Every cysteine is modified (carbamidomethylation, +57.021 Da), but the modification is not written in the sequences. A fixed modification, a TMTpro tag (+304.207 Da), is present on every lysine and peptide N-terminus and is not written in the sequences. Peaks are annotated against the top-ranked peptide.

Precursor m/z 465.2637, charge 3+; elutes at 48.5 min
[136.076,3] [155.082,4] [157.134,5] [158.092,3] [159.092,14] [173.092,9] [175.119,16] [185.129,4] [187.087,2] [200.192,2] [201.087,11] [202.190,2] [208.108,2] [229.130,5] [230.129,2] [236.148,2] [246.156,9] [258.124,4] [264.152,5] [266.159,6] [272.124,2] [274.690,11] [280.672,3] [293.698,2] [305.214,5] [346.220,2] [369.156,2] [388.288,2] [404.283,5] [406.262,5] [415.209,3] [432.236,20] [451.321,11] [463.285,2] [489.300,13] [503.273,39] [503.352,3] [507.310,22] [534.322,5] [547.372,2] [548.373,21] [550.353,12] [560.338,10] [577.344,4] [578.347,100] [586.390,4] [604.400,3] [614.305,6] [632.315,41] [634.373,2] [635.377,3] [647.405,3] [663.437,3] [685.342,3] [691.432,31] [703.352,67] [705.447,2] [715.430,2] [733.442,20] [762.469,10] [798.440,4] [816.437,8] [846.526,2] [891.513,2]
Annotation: [(155.082, "int(TA-H2O)"), (157.134, "int(AI-CO)"), (158.092, "y1-NH3"), (159.092, "imm. W"), (173.092, "int(TA)"), (175.119, "y1"), (185.129, "int(AI)"), (201.087, "int(AE)"), (208.108, "y3-NH3++"), (229.130, "y2-NH3"), (230.129, "int(AW-CO)"), (246.156, "y2"), (258.124, "int(AW)"), (272.124, "int(AEA)"), (305.214, "tag ion"), (406.262, "b1"), (415.209, "y3-NH3"), (432.236, "y3"), (489.300, "b2-H2O"), (503.273, "y4"), (507.310, "b2"), (550.353, "a3"), (560.338, "b3-H2O"), (578.347, "b3"), (614.305, "y5-H2O"), (632.315, "y5"), (663.437, "a4"), (685.342, "y6-H2O"), (691.432, "b4"), (703.352, "y6"), (762.469, "b5"), (816.437, "y7"), (891.513, "b6")]
Best candidate: TTAIAEAWAR
Estimated confidence: almost certain, 99%
Close rivals: none close
Intensity explained: 77%; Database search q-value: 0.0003; Precursor neutral mass: 1392.769 Da

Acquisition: The material is from Mus musculus. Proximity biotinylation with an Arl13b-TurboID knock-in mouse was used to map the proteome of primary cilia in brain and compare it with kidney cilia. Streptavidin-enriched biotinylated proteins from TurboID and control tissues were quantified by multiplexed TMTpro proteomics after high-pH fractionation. Streptavidin bead enrichment of biotinylated proteins, on-bead trypsin digestion, TMTpro labelling, pooling, high-pH reversed-phase fractionation (6 or 12 fractions); nanoLC on Accucore C18 with FAIMS on Orbitrap Exploris 480 or Ascend, HCD MS2. Sample conditions: extract: streptavidin-enriched biotinylated proteins; fraction: fraction 7. Proteins were proteolysed with trypsin. Ion dissociation was performed by HCD.